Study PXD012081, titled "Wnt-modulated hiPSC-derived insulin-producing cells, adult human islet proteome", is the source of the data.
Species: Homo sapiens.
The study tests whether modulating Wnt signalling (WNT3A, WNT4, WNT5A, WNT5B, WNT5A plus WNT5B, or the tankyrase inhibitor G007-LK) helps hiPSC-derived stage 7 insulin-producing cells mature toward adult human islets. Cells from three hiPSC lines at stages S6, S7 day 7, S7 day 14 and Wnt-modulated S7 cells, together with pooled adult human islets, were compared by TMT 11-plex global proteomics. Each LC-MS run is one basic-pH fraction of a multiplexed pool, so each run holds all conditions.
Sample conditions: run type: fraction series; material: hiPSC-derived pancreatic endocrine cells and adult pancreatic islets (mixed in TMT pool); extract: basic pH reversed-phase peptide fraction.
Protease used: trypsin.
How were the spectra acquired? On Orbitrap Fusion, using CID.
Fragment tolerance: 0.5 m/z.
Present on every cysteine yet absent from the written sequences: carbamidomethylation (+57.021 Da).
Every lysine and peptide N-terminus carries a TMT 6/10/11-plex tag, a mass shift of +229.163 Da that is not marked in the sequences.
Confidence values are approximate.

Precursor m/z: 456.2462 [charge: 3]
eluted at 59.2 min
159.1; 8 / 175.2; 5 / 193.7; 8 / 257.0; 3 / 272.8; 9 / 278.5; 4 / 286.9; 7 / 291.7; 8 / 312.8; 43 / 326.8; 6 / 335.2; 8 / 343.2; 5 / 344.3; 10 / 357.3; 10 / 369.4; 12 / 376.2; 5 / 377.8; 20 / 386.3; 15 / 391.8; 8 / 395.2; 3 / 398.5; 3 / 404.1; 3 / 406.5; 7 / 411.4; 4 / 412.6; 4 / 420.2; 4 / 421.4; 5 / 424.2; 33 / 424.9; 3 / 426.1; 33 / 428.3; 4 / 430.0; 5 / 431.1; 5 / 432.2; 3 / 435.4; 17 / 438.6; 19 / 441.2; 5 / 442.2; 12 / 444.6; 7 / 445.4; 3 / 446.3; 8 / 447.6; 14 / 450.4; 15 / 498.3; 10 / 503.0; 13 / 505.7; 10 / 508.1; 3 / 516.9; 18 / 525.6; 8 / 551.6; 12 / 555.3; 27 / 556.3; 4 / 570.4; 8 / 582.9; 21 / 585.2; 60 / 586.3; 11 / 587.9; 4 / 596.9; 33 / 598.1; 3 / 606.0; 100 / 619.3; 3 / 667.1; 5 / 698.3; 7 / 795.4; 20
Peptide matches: {"RWPISYCR": "very strong"}
Explained intensity: 35%
Protein: Saccharopine dehydrogenase-like oxidoreductase (SCCPDH, Q8NBX0)
Position in protein: 232-239
Species: Homo sapiens
Precursor neutral mass: 1365.717 Da
Fragment annotation:
159.1; 8 immonium W / 175.2; 5 y1+ / 193.7; 8 b1++ / 257.0; 3 ? / 272.8; 9 ? / 278.5; 4 ? / 286.9; 7 ? / 291.7; 8 ? / 312.8; 43 ? / 326.8; 6 ? / 335.2; 8 y2+ / 343.2; 5 ? / 344.3; 10 ? / 357.3; 10 ? / 369.4; 12 ? / 376.2; 5 ? / 377.8; 20 ? / 386.3; 15 b1+ / 391.8; 8 b4++ / 395.2; 3 ? / 398.5; 3 y6++ / 404.1; 3 ? / 406.5; 7 ? / 411.4; 4 ? / 412.6; 4 ? / 420.2; 4 ? / 421.4; 5 ? / 424.2; 33 ? / 424.9; 3 ? / 426.1; 33 ? / 428.3; 4 ? / 430.0; 5 ? / 431.1; 5 ? / 432.2; 3 ? / 435.4; 17 b5++ / 438.6; 19 ? / 441.2; 5 ? / 442.2; 12 ? / 444.6; 7 ? / 445.4; 3 ? / 446.3; 8 ? / 447.6; 14 ? / 450.4; 15 precursor-H2O+++ / 498.3; 10 y3+ / 503.0; 13 ? / 505.7; 10 ? / 508.1; 3 ? / 516.9; 18 b6++ / 525.6; 8 ? / 551.6; 12 ? / 555.3; 27 b2-NH3+ / 556.3; 4 b2-NH3+ M+1 / 570.4; 8 ? / 582.9; 21 ? / 585.2; 60 y4+ / 586.3; 11 y4+ M+1 / 587.9; 4 ? / 596.9; 33 b7++ / 598.1; 3 ? / 606.0; 100 ? / 619.3; 3 ? / 667.1; 5 ? / 698.3; 7 y5+ / 795.4; 20 y6+